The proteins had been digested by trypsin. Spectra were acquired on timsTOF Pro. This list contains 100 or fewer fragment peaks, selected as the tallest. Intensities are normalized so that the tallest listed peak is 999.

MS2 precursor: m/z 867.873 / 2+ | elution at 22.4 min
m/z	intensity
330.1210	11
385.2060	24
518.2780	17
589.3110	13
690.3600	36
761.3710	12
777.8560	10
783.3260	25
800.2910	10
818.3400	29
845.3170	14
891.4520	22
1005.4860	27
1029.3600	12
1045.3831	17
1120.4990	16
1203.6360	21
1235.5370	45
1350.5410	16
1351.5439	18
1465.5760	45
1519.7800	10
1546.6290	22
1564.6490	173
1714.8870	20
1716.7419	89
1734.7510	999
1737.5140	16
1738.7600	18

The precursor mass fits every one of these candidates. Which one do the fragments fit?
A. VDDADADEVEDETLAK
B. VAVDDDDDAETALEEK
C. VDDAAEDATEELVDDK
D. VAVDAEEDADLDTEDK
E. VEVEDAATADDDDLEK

Final answer: B, VAVDDDDDAETALEEK.

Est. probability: 99%
Ion assignments:
b4 385.2060
y4 518.2780
y5 589.3110
y6 690.3600
y15²⁺ 818.3400
b8 845.3170
y9 1005.4860
b10 1045.3831
y10 1120.4990
y11 1235.5370
y12 1350.5410
y12+i 1351.5439
y13 1465.5760
y14-H2O 1546.6290
y14 1564.6490
p 1734.7510